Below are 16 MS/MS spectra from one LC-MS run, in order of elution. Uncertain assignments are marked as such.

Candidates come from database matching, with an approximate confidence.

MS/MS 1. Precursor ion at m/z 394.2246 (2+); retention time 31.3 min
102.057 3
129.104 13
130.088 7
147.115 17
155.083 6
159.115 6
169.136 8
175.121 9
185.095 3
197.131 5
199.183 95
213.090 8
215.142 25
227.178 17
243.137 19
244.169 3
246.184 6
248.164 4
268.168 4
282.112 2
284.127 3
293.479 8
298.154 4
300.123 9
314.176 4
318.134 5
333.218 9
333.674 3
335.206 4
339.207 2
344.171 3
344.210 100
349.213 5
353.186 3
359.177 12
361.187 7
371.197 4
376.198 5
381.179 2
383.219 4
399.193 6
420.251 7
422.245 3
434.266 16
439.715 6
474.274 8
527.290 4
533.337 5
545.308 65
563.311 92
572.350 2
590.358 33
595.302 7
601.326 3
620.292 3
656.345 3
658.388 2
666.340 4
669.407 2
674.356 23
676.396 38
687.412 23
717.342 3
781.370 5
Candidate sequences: {"IEALGER": 0.98}
Assignments: 102.057 Imm-E; 175.121 y1; 215.142 a2; 243.137 b2; 314.176 b3; 361.187 y3; 371.197 int EALG; 474.274 y4; 545.308 y5; 656.345 y6-18; 674.356 y6
Probably mixed in: VPGLATTK/2 at m/z 393.75, with 147.115 y1; 197.131 b2; 248.164 y2; 349.213 y3; 420.251 y4; 533.337 y5; 590.358 y6; 687.412 y7

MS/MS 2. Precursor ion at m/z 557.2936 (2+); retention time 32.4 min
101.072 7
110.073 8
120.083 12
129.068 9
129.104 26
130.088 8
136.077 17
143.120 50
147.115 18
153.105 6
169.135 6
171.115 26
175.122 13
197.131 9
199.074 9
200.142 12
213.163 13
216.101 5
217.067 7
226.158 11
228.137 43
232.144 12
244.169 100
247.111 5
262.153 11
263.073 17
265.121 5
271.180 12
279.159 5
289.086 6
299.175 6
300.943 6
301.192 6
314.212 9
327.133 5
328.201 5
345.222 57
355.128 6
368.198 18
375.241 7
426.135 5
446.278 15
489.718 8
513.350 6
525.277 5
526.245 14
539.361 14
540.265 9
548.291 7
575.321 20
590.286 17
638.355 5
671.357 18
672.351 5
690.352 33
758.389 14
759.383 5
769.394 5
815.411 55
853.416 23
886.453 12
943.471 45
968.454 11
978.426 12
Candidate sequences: {"GLGAGSNPDIGR": 0.99}
Assignments: 143.120 a2; 153.105 b2-18; 171.115 b2; 175.122 y1; 200.142 a3; 216.101 int AGS; 228.137 b3; 232.144 y2; 271.180 a4; 299.175 b4; 327.133 int NPD; 328.201 y3-17; 548.291 prec-18^2; 671.357 y6; 758.389 y7; 815.411 y8; 886.453 y9; 943.471 y10
Probably mixed in: M(+15.99)DYDEAISR/2 at m/z 558.24, with 262.153 y2; 263.073 b2; 375.241 y3; 426.135 b3; 446.278 y4; 575.321 y5; 690.352 y6; 853.416 y7

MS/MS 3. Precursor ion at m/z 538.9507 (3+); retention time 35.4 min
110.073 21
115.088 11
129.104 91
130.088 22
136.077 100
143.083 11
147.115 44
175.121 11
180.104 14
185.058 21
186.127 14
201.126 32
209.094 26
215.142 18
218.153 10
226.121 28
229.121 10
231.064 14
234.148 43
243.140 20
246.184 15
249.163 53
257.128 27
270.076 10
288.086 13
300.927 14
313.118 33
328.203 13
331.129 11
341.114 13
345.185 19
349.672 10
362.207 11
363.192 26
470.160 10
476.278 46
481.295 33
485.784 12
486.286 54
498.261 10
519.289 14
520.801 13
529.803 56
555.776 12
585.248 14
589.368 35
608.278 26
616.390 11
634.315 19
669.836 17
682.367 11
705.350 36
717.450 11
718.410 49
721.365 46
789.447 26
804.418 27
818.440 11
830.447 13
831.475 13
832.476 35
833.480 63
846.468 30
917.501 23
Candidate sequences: {"M(+15.99)TAQHILVADEATAK": 0.99}
Assignments: 110.073 Imm-H; 129.104 y1-18; 130.088 y1-17; 147.115 y1; 201.126 y2-17; 218.153 y2; 349.672 b6^2; 519.289 y5; 585.248 b5; 634.315 y6; 705.350 y7; 804.418 y8; 917.501 y9
Probably mixed in: DNGAEIIESK/2 at m/z 538.27, with 234.148 y2; 363.192 y3; 476.278 y4; 718.410 y6; 789.447 y7; 846.468 y8

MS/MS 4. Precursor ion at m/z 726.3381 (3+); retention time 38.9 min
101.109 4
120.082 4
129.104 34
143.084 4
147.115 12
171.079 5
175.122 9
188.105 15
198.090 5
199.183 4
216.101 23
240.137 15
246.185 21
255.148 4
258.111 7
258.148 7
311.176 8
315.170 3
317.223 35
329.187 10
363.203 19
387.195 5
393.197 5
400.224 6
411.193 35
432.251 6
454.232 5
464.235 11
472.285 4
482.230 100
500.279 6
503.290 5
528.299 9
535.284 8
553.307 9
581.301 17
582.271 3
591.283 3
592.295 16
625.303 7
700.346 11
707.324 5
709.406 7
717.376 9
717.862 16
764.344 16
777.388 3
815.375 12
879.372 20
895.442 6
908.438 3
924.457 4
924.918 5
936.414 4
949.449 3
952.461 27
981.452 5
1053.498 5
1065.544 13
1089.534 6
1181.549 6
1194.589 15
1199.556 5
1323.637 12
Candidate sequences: {"NTLVDGHGNFGSVDGDGAAAM(+15.99)R": 0.99}
Assignments: 120.082 Imm-F; 175.122 y1; 188.105 a2; 198.090 b2-18; 216.101 b2; 311.176 b3-18; 329.187 b3; 393.197 y3; 464.235 y4; 528.299 y6-64; 591.283 b12-18^2; 592.295 y6; 700.346 y8-64; 707.324 y7; 764.344 y8; 815.375 y9-64; 879.372 y9; 908.438 b9; 924.918 y19^2; 949.449 y20-64^2; 981.452 y20^2; 1181.549 b12-18; 1199.556 b12
Probably mixed in: KEELGGNVFDSTR/2 at m/z 726.37, with 258.148 b2; 363.203 y3; 387.195 b3; 500.279 b4; 625.303 y5; 895.442 y8; 952.461 y9; 1065.544 y10; 1089.534 b10; 1194.589 y11; 1323.637 y12

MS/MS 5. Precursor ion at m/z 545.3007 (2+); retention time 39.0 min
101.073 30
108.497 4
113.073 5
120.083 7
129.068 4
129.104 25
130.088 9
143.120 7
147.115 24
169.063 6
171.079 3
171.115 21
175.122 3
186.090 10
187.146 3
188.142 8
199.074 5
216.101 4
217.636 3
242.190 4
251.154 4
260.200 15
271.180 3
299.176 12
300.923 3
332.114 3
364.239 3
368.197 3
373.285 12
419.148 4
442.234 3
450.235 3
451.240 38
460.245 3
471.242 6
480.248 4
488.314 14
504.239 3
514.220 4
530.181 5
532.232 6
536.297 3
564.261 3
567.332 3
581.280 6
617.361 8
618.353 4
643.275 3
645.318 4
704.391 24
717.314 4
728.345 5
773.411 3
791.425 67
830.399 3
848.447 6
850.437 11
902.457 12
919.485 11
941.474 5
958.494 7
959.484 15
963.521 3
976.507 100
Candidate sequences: {"IGQSSEDLLK": 0.99}
Assignments: 101.073 Imm-Q; 129.104 y1-18; 130.088 y1-17; 143.120 a2; 147.115 y1; 171.115 b2; 186.090 int GQ; 216.101 int QS; 242.190 y2-18; 260.200 y2; 271.180 a3; 299.176 b3; 332.114 int SED; 368.197 b4-18; 373.285 y3; 419.148 int SSED; 451.240 y8-18^2; 460.245 y8^2; 480.248 y9-17^2; 488.314 y4; 536.297 prec-18^2; 617.361 y5; 704.391 y6; 717.314 b7; 773.411 y7-18; 791.425 y7; 830.399 b8; 902.457 y8-17; 919.485 y8; 958.494 y9-18; 959.484 y9-17; 976.507 y9

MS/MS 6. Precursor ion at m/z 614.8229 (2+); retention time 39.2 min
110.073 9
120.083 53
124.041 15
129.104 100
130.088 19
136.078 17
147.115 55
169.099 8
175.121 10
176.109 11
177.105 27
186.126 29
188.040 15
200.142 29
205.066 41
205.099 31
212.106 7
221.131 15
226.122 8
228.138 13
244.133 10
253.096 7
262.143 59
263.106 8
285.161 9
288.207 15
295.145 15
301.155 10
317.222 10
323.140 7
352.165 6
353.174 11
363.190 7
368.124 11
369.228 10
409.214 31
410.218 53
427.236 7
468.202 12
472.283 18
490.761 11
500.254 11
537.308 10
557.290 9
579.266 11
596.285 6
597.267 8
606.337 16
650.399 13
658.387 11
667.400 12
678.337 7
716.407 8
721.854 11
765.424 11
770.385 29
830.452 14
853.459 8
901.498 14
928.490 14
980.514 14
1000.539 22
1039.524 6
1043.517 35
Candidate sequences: {"GKDYDLGYGLK": 0.99}
Assignments: 129.104 y1-18; 130.088 y1-17; 136.078 Imm-Y; 147.115 y1; 169.099 b2-17; 186.126 b2; 301.155 b3; 317.222 y3; 537.308 y5; 650.399 y6; 765.424 y7; 928.490 y8; 1043.517 y9

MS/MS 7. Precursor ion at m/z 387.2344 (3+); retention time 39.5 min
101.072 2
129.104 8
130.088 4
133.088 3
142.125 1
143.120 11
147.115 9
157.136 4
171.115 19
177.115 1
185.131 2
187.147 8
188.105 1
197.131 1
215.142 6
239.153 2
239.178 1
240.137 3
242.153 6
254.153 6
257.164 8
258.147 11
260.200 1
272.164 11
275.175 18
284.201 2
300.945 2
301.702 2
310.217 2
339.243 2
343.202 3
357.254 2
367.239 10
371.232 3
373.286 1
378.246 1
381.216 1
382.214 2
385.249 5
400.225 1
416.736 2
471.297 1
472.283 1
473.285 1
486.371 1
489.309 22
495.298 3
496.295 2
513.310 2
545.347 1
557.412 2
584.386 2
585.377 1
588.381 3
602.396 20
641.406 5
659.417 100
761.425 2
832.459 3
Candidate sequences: {"VATILKEEQK via the M+1 peak": 0.80, "another sequence or form": 0.20}
Assignments: 101.072 Imm-Q; 129.104 y1-18; 130.088 y1-17; 143.120 a2; 147.115 y1; 171.115 b2; 254.153 b3-18; 257.164 y2-18; 258.147 y2-17; 272.164 b3; 275.175 y2; 357.254 a4; 367.239 b4-18; 371.232 int LKE; 378.246 b7^2; 385.249 b4
Probably mixed in: NTALIIK/2 at m/z 386.76, with 260.200 y2; 373.286 y3; 400.225 b4; 486.371 y4; 513.310 b5; 557.412 y5

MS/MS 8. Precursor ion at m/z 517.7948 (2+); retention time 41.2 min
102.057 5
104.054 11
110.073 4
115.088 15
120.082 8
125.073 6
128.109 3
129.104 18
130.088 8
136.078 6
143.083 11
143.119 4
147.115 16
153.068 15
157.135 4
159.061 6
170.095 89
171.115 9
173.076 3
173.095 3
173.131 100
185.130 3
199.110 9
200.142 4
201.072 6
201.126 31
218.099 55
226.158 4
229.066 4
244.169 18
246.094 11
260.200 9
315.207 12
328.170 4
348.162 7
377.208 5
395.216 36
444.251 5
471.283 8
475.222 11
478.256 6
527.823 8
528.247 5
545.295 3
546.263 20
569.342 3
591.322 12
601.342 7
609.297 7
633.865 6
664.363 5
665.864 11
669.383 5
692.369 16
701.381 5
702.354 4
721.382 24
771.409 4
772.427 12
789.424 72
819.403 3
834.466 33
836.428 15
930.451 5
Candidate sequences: {"SILGSVTTEK": 0.90}
Assignments: 102.057 Imm-E; 129.104 y1-18; 130.088 y1-17; 147.115 y1; 173.131 a2; 201.126 b2; 377.208 y3; 478.256 y4; 664.363 y6; 721.382 y7; 834.466 y8
Probably mixed in: NMPTFEAPK/2 at m/z 517.76, with 244.169 y2; 246.094 b2; 315.207 y3; 444.251 y4; 591.322 y5; 692.369 y6; 789.424 y7

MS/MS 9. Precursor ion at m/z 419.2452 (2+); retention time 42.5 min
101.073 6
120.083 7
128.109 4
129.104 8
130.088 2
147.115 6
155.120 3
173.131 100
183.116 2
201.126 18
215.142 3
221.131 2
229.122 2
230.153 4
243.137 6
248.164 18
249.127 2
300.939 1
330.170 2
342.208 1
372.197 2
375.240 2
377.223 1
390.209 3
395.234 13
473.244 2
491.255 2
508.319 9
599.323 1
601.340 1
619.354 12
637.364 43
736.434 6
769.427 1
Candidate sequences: {"TVELFTK": 0.99}
Assignments: 120.083 Imm-F; 129.104 y1-18; 130.088 y1-17; 147.115 y1; 173.131 a2; 183.116 b2-18; 201.126 b2; 215.142 int EL-28; 221.131 int FT-28; 229.122 int VE; 230.153 y2-18; 243.137 int EL; 248.164 y2; 249.127 int FT; 330.170 b3; 342.208 int VEL; 372.197 int ELF-18; 377.223 y3-18; 390.209 int ELF; 395.234 y3; 491.255 int ELFT; 508.319 y4; 619.354 y5-18; 637.364 y5; 736.434 y6

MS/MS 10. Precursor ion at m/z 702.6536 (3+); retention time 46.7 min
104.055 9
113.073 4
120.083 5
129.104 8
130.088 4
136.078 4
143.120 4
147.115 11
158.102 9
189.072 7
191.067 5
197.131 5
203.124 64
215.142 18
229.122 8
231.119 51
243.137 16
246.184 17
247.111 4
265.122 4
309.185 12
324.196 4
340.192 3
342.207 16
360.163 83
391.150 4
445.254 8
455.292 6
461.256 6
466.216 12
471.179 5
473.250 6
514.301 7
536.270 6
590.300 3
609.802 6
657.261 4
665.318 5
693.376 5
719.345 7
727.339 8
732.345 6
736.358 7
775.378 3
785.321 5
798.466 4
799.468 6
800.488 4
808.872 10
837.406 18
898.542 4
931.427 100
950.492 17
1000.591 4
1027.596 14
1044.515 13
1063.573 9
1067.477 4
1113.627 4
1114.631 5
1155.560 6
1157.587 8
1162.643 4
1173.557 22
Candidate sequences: {"SSSEVYGETVEYHMFGQR": 0.90}
Assignments: 104.055 Imm-M; 120.083 Imm-F; 136.078 Imm-Y; 391.150 b4; 727.339 y12^2; 775.378 y6; 808.872 y13^2; 1067.477 y8

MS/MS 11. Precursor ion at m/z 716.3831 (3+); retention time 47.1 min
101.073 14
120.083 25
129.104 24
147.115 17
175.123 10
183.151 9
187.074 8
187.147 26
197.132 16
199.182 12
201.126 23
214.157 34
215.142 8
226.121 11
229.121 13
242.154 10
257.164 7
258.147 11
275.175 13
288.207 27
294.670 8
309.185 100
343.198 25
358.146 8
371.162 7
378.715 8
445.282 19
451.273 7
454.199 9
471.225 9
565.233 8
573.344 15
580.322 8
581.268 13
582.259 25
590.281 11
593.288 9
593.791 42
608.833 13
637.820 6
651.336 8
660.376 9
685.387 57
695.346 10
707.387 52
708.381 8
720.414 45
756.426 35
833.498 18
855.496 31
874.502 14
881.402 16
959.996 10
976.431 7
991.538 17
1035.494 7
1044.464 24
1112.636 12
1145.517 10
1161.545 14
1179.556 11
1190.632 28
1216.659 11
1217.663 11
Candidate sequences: {"DILGDHANQAGSLVAPHYLR": 0.90}
Assignments: 101.073 Imm-Q; 175.123 y1; 201.126 a2; 229.121 b2; 258.147 int GSL; 288.207 y2; 294.670 y4^2; 343.198 y5^2; 378.715 y6^2; 451.273 y3; 590.281 b12^2; 637.820 b13-18^2; 685.387 y5; 756.426 y6; 855.496 y7; 1035.494 b10; 1112.636 y10; 1161.545 b12-18; 1179.556 b12

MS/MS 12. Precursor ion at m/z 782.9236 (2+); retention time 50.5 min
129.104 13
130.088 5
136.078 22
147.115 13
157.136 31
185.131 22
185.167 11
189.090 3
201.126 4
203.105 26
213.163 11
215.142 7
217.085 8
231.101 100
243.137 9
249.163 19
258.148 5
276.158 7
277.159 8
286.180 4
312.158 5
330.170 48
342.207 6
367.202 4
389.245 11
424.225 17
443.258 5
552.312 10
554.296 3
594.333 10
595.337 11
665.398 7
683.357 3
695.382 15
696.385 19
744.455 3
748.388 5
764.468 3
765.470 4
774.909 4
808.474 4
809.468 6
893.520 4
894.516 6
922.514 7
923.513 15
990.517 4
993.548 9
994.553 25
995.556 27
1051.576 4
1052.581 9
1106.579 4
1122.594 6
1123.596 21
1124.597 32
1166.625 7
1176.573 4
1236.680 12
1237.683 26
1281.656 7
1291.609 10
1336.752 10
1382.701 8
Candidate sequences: {"TEVLEANITGIGGYK": 0.99}
Assignments: 129.104 y1-18; 130.088 y1-17; 136.078 Imm-Y; 147.115 y1; 185.167 int VL-28; 203.105 a2; 213.163 int VL; 215.142 int IT; 231.101 b2; 243.137 int LE; 312.158 b3-18; 330.170 b3; 342.207 int EVL; 367.202 y3; 424.225 y4; 443.258 b4; 594.333 y6; 695.382 y7; 808.474 y8; 922.514 y9; 993.548 y10; 1122.594 y11; 1124.597 b11-17

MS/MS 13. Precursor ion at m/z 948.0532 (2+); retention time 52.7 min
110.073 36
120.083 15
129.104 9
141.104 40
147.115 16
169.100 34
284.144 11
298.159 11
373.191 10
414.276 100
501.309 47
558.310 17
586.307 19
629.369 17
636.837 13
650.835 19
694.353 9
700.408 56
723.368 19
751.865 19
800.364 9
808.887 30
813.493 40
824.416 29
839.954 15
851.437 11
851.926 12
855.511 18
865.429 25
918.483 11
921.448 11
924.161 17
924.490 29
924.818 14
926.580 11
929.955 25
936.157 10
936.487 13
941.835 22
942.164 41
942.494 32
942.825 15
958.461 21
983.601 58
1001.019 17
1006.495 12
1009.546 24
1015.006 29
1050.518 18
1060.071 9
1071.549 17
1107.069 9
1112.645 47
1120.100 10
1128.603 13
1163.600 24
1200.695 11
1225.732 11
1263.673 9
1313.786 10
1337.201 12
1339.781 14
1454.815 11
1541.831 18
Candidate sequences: {"GQPWIITAEVTVKPEVK": 0.90}
Assignments: 147.115 y1; 855.511 y15^2; 1200.695 y11; 1313.786 y12

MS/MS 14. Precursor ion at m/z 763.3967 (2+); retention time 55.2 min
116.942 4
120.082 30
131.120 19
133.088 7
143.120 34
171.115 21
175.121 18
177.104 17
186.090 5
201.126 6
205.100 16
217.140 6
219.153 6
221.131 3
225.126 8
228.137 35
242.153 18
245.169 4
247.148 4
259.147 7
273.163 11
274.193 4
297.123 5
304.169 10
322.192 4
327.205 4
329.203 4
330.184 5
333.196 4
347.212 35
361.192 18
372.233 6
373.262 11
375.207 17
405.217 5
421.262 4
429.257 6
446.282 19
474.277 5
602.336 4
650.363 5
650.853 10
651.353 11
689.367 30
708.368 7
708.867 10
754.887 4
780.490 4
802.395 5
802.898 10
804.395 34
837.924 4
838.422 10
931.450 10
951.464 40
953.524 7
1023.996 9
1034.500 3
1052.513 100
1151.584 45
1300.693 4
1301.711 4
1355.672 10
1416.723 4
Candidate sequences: {"GIGFVTFDSNDVVR": 0.99}
Assignments: 120.082 Imm-F; 143.120 a2; 171.115 b2; 175.121 y1; 177.104 int GF-28; 201.126 int VT; 205.100 int GF; 219.153 int FV-28; 228.137 b3; 247.148 int FV; 274.193 y2; 304.169 int GFV; 347.212 a4; 373.262 y3; 375.207 b4; 405.217 int GFVT; 446.282 a5; 474.277 b5; 602.336 y5; 689.367 y6; 754.887 prec-17^2; 804.395 y7; 951.464 y8; 1034.500 y9-18; 1052.513 y9; 1151.584 y10; 1355.672 y12

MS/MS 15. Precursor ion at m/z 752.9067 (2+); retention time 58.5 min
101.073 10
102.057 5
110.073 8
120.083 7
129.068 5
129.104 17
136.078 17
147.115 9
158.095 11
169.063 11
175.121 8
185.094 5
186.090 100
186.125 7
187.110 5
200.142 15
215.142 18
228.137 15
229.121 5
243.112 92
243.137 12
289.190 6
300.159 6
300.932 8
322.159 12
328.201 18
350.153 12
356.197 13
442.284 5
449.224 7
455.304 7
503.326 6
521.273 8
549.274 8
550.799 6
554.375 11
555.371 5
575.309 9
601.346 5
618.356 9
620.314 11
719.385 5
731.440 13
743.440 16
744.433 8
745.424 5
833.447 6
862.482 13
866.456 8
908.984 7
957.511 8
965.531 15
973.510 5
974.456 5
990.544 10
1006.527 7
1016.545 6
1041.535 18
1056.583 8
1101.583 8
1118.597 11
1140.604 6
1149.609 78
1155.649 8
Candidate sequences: {"NAGIPSVFVAWSEK": 0.99}
Assignments: 101.073 int AG-28; 102.057 Imm-E; 120.083 Imm-F; 129.068 int AG; 129.104 y1-18; 147.115 y1; 158.095 a2; 169.063 b2-17; 185.094 int PS; 186.090 b2; 187.110 int SV; 243.112 b3; 328.201 a4; 356.197 b4; 549.274 y4; 575.309 y10^2; 601.346 int PSVFVA; 620.314 y5; 719.385 y6; 866.456 y7; 965.531 y8; 1149.609 y10

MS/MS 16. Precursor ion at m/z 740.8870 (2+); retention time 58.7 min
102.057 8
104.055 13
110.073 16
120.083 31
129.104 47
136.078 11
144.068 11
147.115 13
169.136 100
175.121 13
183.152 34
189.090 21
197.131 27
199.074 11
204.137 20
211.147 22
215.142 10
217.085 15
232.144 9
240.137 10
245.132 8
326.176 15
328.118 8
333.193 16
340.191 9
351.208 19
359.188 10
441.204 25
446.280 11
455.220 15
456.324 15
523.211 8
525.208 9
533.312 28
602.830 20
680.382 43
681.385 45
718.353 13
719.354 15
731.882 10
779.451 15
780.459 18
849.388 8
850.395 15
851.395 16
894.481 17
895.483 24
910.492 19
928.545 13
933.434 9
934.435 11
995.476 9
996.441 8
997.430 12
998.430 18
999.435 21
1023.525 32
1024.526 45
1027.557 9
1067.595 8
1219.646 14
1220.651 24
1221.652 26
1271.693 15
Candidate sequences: {"EFHDVEFILFGK": 0.90}
Assignments: 102.057 a1; 110.073 Imm-H; 120.083 Imm-F; 129.104 y1-18; 147.115 y1; 204.137 y2; 351.208 y3; 446.280 y4-18; 602.830 y10^2; 731.882 prec-18^2; 1067.595 y9

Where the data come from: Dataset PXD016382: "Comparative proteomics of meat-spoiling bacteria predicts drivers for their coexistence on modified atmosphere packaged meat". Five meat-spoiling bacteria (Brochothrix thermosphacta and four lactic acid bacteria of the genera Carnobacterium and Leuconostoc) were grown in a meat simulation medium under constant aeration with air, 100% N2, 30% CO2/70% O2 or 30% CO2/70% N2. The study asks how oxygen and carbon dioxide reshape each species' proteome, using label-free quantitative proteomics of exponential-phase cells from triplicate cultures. The sample: material: bacterial cells; medium: meat simulation medium; time: exponential growth phase. Digestion: trypsin. Peptides were fragmented with HCD and the spectra were recorded on Q Exactive HF-X.